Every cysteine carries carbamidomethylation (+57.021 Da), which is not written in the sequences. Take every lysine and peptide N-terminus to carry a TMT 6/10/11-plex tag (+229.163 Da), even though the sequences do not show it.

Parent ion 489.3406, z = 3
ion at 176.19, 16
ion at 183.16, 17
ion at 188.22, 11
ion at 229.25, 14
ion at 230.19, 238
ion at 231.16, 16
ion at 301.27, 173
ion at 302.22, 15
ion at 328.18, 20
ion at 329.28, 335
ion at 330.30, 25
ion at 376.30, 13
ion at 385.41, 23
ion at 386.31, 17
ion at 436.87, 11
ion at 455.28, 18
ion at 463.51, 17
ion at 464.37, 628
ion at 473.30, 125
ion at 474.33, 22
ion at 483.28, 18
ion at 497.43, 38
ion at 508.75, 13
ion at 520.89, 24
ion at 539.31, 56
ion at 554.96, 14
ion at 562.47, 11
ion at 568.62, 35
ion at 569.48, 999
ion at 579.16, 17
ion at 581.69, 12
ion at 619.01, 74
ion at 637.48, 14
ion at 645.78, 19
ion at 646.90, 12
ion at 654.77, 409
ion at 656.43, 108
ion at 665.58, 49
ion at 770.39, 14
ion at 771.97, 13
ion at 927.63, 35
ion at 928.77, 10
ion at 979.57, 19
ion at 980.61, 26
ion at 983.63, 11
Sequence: VPIPKPK, probability 0.99
Modified residues: only the fixed ones; Elemental formula: C62[13C]12H127N12[15N]3O14; Protein match: Phosphate transport (Pho88) (PAPYR_6859, A0ABQ8UEA4); Species: Paratrimastix pyriformis; Neutral mass: 1465.000 Da
Ions assigned:
ion at 176.19, 16 <unassigned>
ion at 183.16, 17 <unassigned>
ion at 188.22, 11 <unassigned>
ion at 229.25, 14 <unassigned>
ion at 230.19, 238 <unassigned>
ion at 231.16, 16 <unassigned>
ion at 301.27, 173 <a1+>
ion at 302.22, 15 <unassigned>
ion at 328.18, 20 <unassigned>
ion at 329.28, 335 <b1+>
ion at 330.30, 25 <unassigned>
ion at 376.30, 13 <unassigned>
ion at 385.41, 23 <unassigned>
ion at 386.31, 17 <unassigned>
ion at 436.87, 11 <unassigned>
ion at 455.28, 18 <unassigned>
ion at 463.51, 17 <unassigned>
ion at 464.37, 628 <y4++>
ion at 473.30, 125 <y2+>
ion at 474.33, 22 <y2+ iso1>
ion at 483.28, 18 <unassigned>
ion at 497.43, 38 <b5++>
ion at 508.75, 13 <unassigned>
ion at 520.89, 24 <y5++>
ion at 539.31, 56 <b3+>
ion at 554.96, 14 <unassigned>
ion at 562.47, 11 <unassigned>
ion at 568.62, 35 <unassigned>
ion at 569.48, 999 <y6++>
ion at 579.16, 17 <unassigned>
ion at 581.69, 12 <unassigned>
ion at 619.01, 74 <unassigned>
ion at 637.48, 14 <unassigned>
ion at 645.78, 19 <unassigned>
ion at 646.90, 12 <unassigned>
ion at 654.77, 409 <unassigned>
ion at 656.43, 108 <unassigned>
ion at 665.58, 49 <unassigned>
ion at 770.39, 14 <unassigned>
ion at 771.97, 13 <unassigned>
ion at 927.63, 35 <y4+>
ion at 928.77, 10 <y4+ iso1>
ion at 979.57, 19 <unassigned>
ion at 980.61, 26 <unassigned>
ion at 983.63, 11 <unassigned>

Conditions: The sample originates from Paratrimastix pyriformis. Sample details: material: cells; tmt channels: differential centrifugation subcellular fractions (LOPIT). Digestion protease: trypsin. Which instrument and fragmentation? Orbitrap Fusion and CID. The fragment scans are low resolution (about ±0.5 m/z).